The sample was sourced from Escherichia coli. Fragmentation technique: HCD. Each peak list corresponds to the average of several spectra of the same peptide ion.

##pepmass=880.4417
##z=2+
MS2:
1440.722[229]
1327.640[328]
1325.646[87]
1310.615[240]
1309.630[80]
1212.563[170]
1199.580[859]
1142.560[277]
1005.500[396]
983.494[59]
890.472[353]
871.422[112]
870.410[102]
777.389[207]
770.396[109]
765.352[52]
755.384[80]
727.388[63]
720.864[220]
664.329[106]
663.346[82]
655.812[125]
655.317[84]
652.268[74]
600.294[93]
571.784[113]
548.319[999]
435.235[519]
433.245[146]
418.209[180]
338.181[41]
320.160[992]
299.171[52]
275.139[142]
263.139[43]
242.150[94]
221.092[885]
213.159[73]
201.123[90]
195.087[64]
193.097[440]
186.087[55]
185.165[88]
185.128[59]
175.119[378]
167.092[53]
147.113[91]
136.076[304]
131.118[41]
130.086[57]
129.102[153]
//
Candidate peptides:
- GYVLQGHDINDLPYR (prob. 0.99)
PTMs: none; Formula: C79H118N22O24; Intensity explained: 93%; Backbone bonds with an ion: 13 of 14; Protein: Lysine-specific permease LysP (lysP, P25737); Location: 399-413; Order not fixed by the main ion series: G1-Y2
Fragment matches: 136.08 [Imm-Y], 167.09 [GH-CO internal], 175.12 [y1], 185.17 [VL-CO internal], 186.09 [QG internal], 193.10 [a2], 195.09 [GH internal], 213.16 [VL internal], 221.09 [b2], 242.15 [LQ internal], 263.14 [YV internal], 299.17 [LQG internal], 320.16 [b3], 338.18 [y2], 418.21 [y3-NH3], 433.25 [b4], 435.24 [y3], 548.32 [y4], 571.78 [y9++], 600.29 [y10++], 655.32 [y11-H2O++], 655.81 [y11-NH3++], 663.35 [y5], 664.33 [y11++], 720.86 [y12++], 727.39 [a7], 755.38 [b7], 770.40 [y13++], 777.39 [y6], 870.41 [b8], 871.42 [b8 iso1], 890.47 [y7], 983.49 [b9], 1005.50 [y8], 1142.56 [y9], 1199.58 [y10], 1212.56 [b11], 1309.63 [y11-H2O], 1310.62 [y11-NH3], 1325.65 [b12], 1327.64 [y11], 1440.72 [y12]